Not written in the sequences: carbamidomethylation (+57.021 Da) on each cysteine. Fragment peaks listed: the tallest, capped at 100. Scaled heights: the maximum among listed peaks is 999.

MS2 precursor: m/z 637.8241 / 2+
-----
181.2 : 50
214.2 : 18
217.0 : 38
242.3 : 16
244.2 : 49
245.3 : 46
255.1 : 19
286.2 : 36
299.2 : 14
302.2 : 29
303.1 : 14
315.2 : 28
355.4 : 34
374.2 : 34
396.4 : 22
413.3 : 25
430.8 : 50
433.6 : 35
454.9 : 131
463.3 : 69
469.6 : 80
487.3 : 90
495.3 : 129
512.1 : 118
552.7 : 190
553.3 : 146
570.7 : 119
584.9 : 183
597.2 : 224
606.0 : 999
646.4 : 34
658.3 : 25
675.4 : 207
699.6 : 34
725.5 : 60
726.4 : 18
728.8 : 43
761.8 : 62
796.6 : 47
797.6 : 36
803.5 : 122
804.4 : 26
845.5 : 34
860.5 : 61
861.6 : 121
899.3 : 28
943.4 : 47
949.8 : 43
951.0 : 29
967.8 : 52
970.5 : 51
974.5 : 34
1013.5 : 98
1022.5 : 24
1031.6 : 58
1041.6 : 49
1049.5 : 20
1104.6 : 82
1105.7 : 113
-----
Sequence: AVDEGKVNM[+15.9949]APK
Estimated probability: 99%
Backbone bonds with an ion: 8 of 11
From protein: Transport and Golgi organization protein 1 homolog (Mia3, Q8BI84)
Protein positions: 1774-1785
Explained peaks: 244.2 y2, 286.2 b3, 315.2 y3, 430.8 y8^2, 495.3 y9^2, 658.3 y6-NH3, 675.4 y6, 699.6 b7, 803.5 y7, 804.4 y7 iso1, 860.5 y8, 943.4 b9-NH3, 1013.5 b10-H2O, 1031.6 b10, 1104.6 y10

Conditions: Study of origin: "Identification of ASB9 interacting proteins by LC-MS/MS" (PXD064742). The sample was obtained from Mus musculus. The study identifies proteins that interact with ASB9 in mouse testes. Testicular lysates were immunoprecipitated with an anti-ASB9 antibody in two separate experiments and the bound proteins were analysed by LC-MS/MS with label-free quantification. Cleavage enzyme: trypsin. Acquisition instrument: LTQ Orbitrap Velos. Low-resolution MS/MS; allow 0.5 m/z on fragment masses.